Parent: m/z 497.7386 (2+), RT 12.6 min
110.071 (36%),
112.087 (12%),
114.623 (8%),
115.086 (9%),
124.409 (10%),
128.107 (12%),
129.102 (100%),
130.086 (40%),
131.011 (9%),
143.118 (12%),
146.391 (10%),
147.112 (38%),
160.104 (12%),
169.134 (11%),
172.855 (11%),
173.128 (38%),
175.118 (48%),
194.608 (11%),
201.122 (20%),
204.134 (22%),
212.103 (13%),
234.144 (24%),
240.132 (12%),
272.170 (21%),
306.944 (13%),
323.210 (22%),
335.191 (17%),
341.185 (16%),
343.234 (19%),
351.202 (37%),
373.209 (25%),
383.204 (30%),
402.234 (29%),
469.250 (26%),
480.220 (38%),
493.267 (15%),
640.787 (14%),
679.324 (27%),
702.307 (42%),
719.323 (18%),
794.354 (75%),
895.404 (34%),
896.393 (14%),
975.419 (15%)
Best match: VTDGESATSK [almost certain, 99%]
Mods: none
Elemental formula: C39H67N11O19
Calculated monoisotopic mass: 993.4615 Da
Precursor error: +1.2 ppm
Share of listed intensity explained: 40%
Protein: DmX-like protein 1 (DMXL1, Q9Y485)
Protein positions: 1004-1013
Protein's organism: Homo sapiens
Precursor neutral mass: 993.463 Da
Residues the ladder does not order: G4-E5, S6-A7
Labelled peaks: 129.102: y_1-H2O+; 794.354: y_8+; 130.086: y_1-NH3+; 147.112: y_1+; 173.128: a_2+; 895.404: y_9+; 679.324: y_7+; 234.144: y_2+; 201.122: b_2+; 335.191: y_3+; 493.267: y_5+

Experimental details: Material from Homo sapiens was analysed. Recorded for this sample: strain: HEK293T; material: cells; genotype: control vector; treatment: control (empty vector); extract: anti-Flag immunoprecipitation. The protease here was trypsin. The spectra come from Orbitrap Fusion Lumos, and fragmentation was by HCD.